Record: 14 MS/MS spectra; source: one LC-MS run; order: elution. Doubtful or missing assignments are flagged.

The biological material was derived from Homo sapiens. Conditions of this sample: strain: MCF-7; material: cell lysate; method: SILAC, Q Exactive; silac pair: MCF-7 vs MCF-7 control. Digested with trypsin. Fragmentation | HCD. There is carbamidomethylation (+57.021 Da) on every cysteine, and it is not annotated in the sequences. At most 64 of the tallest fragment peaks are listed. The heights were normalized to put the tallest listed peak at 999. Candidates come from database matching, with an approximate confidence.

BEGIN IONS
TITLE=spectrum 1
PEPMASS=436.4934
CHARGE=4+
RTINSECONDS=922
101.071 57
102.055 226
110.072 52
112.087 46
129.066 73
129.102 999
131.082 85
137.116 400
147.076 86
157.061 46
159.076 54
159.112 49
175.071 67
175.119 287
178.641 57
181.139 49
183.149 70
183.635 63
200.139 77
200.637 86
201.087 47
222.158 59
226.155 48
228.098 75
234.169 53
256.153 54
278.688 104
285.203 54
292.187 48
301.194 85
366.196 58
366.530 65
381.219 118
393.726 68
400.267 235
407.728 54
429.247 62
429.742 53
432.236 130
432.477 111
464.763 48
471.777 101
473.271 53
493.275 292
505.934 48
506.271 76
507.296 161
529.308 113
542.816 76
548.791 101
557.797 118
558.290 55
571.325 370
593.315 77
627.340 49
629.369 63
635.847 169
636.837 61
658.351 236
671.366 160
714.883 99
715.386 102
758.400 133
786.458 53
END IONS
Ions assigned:
175.119 y1
278.688 y4++
407.728 y6++
471.777 y7++
507.296 y8++
542.816 y9++
571.325 y10++
381.219 y10+++
635.847 y11++
671.366 y12++
714.883 y13++
758.400 y14++
505.934 y14+++
473.271 b5
627.340 y11-NH3++
432.236 precursor-NH3++++
102.055 imm E
112.087 imm R-NH3
506.271 y14+++ isotope
715.386 y13++ isotope
Call: KVSSAEGAAKEEPKRR [99%]
Modifications: none
Calculated monoisotopic mass: 1741.9435 Da
Error: +0.6 ppm
Observed mass: 1741.944 Da

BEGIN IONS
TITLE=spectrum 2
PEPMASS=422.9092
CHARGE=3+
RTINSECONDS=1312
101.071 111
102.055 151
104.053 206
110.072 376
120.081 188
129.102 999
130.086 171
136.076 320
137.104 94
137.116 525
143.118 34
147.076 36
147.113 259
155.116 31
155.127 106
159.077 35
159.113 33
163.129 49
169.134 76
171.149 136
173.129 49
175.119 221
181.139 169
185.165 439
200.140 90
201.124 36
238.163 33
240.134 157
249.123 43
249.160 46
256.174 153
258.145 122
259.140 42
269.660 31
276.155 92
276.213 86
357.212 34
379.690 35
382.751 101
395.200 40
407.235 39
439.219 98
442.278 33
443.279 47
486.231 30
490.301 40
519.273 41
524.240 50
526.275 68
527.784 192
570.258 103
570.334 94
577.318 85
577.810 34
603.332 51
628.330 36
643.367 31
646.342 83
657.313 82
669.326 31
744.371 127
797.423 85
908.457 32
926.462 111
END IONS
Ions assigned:
147.113 y1
276.155 y2
439.219 y3
570.258 y4
669.326 y5
797.423 y6
926.462 y7
527.784 y8++
577.318 y9++
129.102 y1-H2O
130.086 y1-NH3
258.145 y2-H2O
908.457 y7-H2O
519.273 y8-NH3++
185.165 a2
357.212 VKE internal
102.055 imm E
104.053 imm M
136.076 imm Y
Call: LVKEKVMYEK [99%]
Modifications: none
Calculated monoisotopic mass: 1265.7053 Da
Error: +0.3 ppm
Observed mass: 1265.706 Da

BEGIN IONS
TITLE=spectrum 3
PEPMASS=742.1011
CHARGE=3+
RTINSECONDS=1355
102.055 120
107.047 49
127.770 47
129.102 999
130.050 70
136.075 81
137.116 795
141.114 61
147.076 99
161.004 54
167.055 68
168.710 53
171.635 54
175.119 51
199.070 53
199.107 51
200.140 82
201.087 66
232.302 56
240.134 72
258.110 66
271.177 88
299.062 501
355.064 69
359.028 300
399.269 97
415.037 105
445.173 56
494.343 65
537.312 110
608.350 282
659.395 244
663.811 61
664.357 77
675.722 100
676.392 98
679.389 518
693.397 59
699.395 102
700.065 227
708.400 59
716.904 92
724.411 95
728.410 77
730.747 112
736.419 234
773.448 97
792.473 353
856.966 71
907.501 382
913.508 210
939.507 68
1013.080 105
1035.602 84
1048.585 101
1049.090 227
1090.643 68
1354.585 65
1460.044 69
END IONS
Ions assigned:
537.312 y4
608.350 y5
679.389 y6
792.473 y7
907.501 y8
1035.602 y9
664.357 y11++
728.410 y12++
856.966 y14++
913.508 y15++
1013.080 y17++
675.722 y17+++
1048.585 y18++
699.395 y18+++
200.140 b2
271.177 b3
399.269 b4
659.395 b11++
716.904 b12++
773.448 b13++
129.102 y1-H2O
494.343 b5-H2O
708.400 b12-NH3++
736.419 precursor-NH3+++
102.055 imm E
136.075 imm Y
1049.090 y18++ isotope
Call: KAAKLKEKYEKDIAAYRAK [99%]
Modifications: none
Calculated monoisotopic mass: 2223.2739 Da
Error: +3.4 ppm
Observed mass: 2223.281 Da

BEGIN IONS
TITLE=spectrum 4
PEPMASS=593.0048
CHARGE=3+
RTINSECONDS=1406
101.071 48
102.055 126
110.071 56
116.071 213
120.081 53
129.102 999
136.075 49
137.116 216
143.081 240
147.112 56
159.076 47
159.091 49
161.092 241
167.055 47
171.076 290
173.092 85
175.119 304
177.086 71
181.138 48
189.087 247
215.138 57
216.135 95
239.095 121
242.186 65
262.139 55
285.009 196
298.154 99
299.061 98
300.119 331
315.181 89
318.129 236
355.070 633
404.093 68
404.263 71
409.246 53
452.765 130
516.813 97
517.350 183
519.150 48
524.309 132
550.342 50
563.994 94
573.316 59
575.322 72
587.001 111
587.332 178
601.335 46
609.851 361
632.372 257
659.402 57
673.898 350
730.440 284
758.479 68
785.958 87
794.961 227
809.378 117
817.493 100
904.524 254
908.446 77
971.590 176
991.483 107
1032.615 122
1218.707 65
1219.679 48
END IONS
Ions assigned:
175.119 y1
404.263 y3
517.350 y4
632.372 y5
817.493 y7
409.246 y7++
904.524 y8
452.765 y8++
1032.615 y9
516.813 y9++
1218.707 y10
609.851 y10++
673.898 y11++
730.440 y12++
794.961 y13++
563.994 y14+++
189.087 b2
318.129 b3
573.316 b10++
601.335 y10-NH3++
785.958 y13-H2O++
171.076 b2-H2O
300.119 b3-H2O
161.092 a2
587.001 precursor-H2O+++
587.332 precursor-NH3+++
215.138 LT internal
216.135 KS internal
242.186 IK internal
315.181 KW internal
102.055 imm E
159.091 imm W
Call: STEIKWKSGKDLTKR [99%]
Modifications: none
Calculated monoisotopic mass: 1775.9894 Da
Error: +1.8 ppm
Observed mass: 1775.993 Da

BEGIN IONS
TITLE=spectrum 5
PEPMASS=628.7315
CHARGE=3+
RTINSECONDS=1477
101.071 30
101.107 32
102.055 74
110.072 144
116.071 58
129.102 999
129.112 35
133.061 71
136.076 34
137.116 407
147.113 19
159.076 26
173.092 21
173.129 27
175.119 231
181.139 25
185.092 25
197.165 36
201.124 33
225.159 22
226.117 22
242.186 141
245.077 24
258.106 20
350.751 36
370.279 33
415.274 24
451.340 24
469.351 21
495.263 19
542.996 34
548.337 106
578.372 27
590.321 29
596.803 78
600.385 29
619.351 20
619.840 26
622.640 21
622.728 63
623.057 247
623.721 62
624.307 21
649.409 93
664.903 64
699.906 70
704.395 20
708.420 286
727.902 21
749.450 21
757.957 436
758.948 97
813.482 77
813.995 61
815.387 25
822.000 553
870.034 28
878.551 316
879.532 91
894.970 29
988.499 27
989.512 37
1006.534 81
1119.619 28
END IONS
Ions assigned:
175.119 y1
350.751 y5++
415.274 y6++
600.385 y9++
664.903 y10++
708.420 y11++
757.957 y12++
822.000 y13++
548.337 y13+++
878.551 y14++
242.186 b2
370.279 b3
469.351 b4
699.906 y11-NH3++
749.450 y12-NH3++
813.482 y13-NH3++
870.034 y14-NH3++
225.159 b2-NH3
451.340 b4-H2O
101.107 a1
622.728 precursor-H2O+++
623.057 precursor-NH3+++
102.055 imm E
129.112 imm R
Call: KLKVSELKEELKKRR [99%]
Modifications: none
Calculated monoisotopic mass: 1883.1680 Da
Error: +2.5 ppm
Observed mass: 1883.173 Da

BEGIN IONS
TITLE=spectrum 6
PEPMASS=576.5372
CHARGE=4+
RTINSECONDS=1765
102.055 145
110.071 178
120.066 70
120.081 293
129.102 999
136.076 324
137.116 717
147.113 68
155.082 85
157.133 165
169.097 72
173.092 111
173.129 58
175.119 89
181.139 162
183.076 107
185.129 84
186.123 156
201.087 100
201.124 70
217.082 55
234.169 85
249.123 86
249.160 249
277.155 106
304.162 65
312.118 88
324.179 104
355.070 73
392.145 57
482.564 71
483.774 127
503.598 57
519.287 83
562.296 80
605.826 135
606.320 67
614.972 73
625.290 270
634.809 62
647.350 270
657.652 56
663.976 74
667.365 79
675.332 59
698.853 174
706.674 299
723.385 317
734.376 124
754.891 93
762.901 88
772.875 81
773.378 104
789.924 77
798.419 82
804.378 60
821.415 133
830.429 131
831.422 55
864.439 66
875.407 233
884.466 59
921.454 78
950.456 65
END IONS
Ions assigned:
147.113 y1
605.826 y9++
698.853 y11++
762.901 y12++
798.419 y13++
921.454 y15++
657.652 y16+++
706.674 y17+++
186.123 b2
129.102 y1-H2O
169.097 b2-NH3
392.145 FED internal
102.055 imm E
120.081 imm F
136.076 imm Y
Call: GKFEDMAKADKARYEREMK [90%]
Modifications: none
Calculated monoisotopic mass: 2302.1198 Da
Error: -0.1 ppm
Observed mass: 2302.120 Da

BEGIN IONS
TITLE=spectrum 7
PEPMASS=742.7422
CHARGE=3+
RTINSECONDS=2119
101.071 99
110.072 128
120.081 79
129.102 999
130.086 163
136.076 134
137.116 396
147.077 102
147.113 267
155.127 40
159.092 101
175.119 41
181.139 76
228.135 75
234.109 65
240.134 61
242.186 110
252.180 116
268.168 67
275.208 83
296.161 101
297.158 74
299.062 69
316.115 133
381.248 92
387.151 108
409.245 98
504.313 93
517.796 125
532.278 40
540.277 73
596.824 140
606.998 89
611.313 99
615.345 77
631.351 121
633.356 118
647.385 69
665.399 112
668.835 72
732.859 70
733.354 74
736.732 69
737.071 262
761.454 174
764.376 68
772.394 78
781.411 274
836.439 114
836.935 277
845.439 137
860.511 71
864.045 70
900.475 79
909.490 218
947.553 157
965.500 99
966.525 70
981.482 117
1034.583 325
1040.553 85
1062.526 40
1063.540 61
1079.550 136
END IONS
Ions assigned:
147.113 y1
275.208 y2
504.313 y4
633.356 y5
761.454 y6
860.511 y7
947.553 y8
1034.583 y9
517.796 y9++
781.411 y14++
845.439 y15++
909.490 y16++
296.161 b3
409.245 b4
665.399 b6
965.500 b9
1079.550 b10
540.277 b10++
596.824 b11++
1040.553 b19++
129.102 y1-H2O
130.086 y1-NH3
615.345 y5-H2O
836.439 y15-H2O++
836.935 y15-NH3++
900.475 y16-H2O++
647.385 b6-H2O
1062.526 b10-NH3
268.168 a3
381.248 a4
736.732 precursor-H2O+++
737.071 precursor-NH3+++
228.135 NL internal
242.186 LK internal
101.071 imm Q
Call: (-17.03)-QALLKQGQDNLSSVKETQKK [99%]
Modifications: cyclisation to pyroglutamate on the N-terminus
Calculated monoisotopic mass: 2225.2016 Da
Error: +1.4 ppm
Observed mass: 2225.205 Da

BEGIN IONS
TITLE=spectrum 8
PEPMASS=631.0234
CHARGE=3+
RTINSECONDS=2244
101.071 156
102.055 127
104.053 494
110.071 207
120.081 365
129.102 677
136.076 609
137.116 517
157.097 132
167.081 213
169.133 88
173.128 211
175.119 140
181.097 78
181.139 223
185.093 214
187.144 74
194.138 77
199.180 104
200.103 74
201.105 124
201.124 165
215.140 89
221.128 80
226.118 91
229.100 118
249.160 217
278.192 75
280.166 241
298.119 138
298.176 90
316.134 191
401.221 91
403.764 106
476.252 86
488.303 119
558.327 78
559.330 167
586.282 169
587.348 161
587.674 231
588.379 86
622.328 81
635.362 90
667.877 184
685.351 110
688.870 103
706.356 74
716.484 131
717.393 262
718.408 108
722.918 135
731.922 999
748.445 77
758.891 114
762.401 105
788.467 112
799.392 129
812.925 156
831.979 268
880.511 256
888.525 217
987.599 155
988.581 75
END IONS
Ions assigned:
588.379 y5
716.484 y6
888.525 y8
987.599 y9
731.922 y13++
788.467 y14++
831.979 y15++
880.511 y16++
229.100 b2
316.134 b3
129.102 y1-H2O
722.918 y13-H2O++
298.119 b3-H2O
201.105 a2
280.166 PSL-H2O internal
298.176 PSL internal
476.252 PSYK internal
104.053 imm M
136.076 imm Y
Call: MPSLPSYKVGDKIATRK [99%]
Modifications: none
Calculated monoisotopic mass: 1890.0397 Da
Error: +4.6 ppm
Observed mass: 1890.048 Da

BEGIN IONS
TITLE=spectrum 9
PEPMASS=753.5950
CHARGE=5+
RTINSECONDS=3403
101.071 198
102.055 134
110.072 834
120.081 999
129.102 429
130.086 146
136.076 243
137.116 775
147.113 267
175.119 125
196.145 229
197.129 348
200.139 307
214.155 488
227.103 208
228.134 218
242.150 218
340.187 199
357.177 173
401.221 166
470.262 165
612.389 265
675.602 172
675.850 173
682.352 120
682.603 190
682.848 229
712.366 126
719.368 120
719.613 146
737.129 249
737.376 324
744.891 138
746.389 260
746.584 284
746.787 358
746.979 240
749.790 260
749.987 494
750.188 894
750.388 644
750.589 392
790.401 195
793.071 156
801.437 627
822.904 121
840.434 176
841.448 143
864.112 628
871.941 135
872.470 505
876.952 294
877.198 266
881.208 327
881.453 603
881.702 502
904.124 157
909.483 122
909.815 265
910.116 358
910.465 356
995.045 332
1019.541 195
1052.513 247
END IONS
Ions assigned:
147.113 y1
801.437 y7
401.221 y7++
872.470 y8
1019.541 y9
242.150 b2
129.102 y1-H2O
130.086 y1-NH3
101.071 a1
214.155 a2
749.790 precursor-H2O^5
749.987 precursor-NH3^5
102.055 imm E
110.072 imm H
120.081 imm F
750.188 precursor-NH3^5 isotope
750.388 precursor-NH3^5 2nd isotope
750.589 precursor-NH3^5 3rd isotope
Call: QLSSGVSEIRHTADRWRVSLDVNHFAPDELTVK as its M+1 isotope [60%]
Observed mass: 3762.939 Da (M+1 peak)

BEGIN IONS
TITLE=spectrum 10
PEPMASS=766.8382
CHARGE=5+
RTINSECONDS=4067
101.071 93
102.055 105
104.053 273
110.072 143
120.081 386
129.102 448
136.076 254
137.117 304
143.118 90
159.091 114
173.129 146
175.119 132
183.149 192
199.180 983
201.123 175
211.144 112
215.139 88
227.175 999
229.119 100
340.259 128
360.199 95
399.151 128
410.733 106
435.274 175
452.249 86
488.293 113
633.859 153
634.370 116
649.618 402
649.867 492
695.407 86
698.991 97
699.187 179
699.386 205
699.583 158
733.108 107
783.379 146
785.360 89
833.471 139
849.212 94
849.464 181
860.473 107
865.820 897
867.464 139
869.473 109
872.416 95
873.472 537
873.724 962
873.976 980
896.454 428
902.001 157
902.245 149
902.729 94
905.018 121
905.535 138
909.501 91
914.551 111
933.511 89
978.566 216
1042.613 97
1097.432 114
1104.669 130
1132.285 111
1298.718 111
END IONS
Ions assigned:
175.119 y1
360.199 y3
488.293 y4
978.566 y16++
1042.613 y17++
733.108 y18+++
833.471 y21+++
865.820 y22+++
909.501 y23+++
227.175 b2
340.259 b3
1104.669 b10
873.976 b16++
199.180 a2
183.149 LP-CO internal
201.123 DL-CO internal
211.144 LP internal
229.119 DL internal
399.151 PGED internal
452.249 PPEK internal
101.071 imm Q
102.055 imm E
104.053 imm M
120.081 imm F
Call: IILPPEKELAMPGEDLKFNLILRQPMILEKGQR [90%]
Modifications: none
Calculated monoisotopic mass: 3829.1362 Da
Error: +4.8 ppm
Observed mass: 3829.155 Da

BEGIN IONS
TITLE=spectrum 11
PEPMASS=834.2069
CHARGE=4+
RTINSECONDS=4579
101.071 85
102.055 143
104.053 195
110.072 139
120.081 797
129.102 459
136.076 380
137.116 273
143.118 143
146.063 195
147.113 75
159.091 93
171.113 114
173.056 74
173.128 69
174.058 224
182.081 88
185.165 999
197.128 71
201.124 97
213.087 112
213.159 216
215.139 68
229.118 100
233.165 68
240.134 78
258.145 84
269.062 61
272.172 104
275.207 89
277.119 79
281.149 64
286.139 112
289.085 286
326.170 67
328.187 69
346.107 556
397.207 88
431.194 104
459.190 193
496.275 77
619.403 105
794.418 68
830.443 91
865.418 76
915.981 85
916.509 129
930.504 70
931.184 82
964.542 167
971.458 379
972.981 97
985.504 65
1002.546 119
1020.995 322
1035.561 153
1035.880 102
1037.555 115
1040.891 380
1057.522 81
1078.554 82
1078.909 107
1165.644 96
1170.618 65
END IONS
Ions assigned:
147.113 y1
275.207 y2
1037.555 y8
1165.644 y9
930.504 y23+++
1002.546 y25+++
1040.891 y26+++
213.159 b2
328.187 b3
129.102 y1-H2O
185.165 a2
101.071 imm Q
102.055 imm E
104.053 imm M
120.081 imm F
Call: VIDDTNITRLQLETEIEALKEELLFMKK as its M+1 isotope [85%]
Modifications: none
Calculated monoisotopic mass: 3331.7949 Da
Observed mass: 3332.798 Da (M+1 peak)

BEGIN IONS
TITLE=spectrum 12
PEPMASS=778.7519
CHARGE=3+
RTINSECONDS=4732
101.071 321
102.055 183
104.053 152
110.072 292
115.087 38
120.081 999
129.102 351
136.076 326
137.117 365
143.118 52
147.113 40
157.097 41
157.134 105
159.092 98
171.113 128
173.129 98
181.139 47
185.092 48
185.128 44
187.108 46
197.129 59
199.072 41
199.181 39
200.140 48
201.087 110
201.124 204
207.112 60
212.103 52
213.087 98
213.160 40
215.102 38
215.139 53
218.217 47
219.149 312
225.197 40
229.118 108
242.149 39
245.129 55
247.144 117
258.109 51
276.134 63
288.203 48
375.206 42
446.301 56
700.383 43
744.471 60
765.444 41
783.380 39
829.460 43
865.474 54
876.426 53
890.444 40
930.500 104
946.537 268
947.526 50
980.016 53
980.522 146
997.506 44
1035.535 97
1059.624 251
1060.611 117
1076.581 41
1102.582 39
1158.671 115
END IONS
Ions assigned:
288.203 y2
744.471 y6
946.537 y8
1059.624 y9
1158.671 y10
829.460 y14++
980.016 y17++
247.144 b2
375.206 b3
200.140 y3-NH3++
1035.535 y18-NH3++
219.149 a2
101.071 imm Q
102.055 imm E
120.081 imm F
980.522 y17++ isotope
Call: VFQTEAELQEVISDLQSKLR as its M+1 isotope [80%] / VFQTEAELQ(+0.98)EVISDLQSKLR [10%]
Observed mass: 2333.234 Da (M+1 peak)

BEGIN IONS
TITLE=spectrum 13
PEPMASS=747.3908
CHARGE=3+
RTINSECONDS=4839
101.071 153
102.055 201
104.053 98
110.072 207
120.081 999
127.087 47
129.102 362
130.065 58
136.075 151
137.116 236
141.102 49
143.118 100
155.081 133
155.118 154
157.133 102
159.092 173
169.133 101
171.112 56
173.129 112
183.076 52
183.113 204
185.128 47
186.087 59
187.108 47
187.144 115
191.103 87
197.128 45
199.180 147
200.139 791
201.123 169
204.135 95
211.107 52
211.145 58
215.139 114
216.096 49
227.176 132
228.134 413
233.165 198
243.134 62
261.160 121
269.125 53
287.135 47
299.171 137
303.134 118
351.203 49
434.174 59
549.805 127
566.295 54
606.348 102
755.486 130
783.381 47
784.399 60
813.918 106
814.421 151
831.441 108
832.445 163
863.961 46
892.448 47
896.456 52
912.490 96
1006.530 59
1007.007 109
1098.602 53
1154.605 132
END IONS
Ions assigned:
204.135 y2
351.203 y3
566.295 y5
784.399 y7
912.490 y8
1154.605 y10
813.918 y14++
1007.007 y18++
228.134 b2
299.171 b3
129.102 y1-H2O
187.108 y2-NH3
211.107 b2-NH3
200.139 a2
101.071 imm Q
102.055 imm E
120.081 imm F
814.421 y14++ isotope
Call: NLAN(+0.98)TVTEEILEKAFSQFGK [55%] / NLANTVTEEILEKAFSQFGK as its M+1 isotope [30%]
Observed mass: 2239.151 Da

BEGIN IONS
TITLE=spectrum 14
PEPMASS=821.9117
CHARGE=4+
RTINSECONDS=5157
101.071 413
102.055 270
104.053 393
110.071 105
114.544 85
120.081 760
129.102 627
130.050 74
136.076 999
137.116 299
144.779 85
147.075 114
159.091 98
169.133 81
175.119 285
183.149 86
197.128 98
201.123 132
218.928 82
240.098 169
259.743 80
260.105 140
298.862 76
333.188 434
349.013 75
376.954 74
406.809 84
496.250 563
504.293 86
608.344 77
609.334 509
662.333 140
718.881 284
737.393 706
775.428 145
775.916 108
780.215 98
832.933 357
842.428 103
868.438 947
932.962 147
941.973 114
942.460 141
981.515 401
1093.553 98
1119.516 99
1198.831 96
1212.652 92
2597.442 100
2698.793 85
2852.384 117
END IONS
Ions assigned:
175.119 y1
333.188 y3
496.250 y4
609.334 y5
737.393 y6
868.438 y7
981.515 y8
662.333 b11++
718.881 b12++
775.428 b13++
832.933 b14++
941.973 b16++
932.962 b16-H2O++
260.105 MQ internal
101.071 imm Q
102.055 imm E
104.053 imm M
120.081 imm F
136.076 imm Y
Call: KFTYRGVDLDQLLDMSYEQLMQLYSAR as its M+1 isotope [90%]
Modifications: none
Calculated monoisotopic mass: 3282.6053 Da
Observed mass: 3283.618 Da (M+1 peak)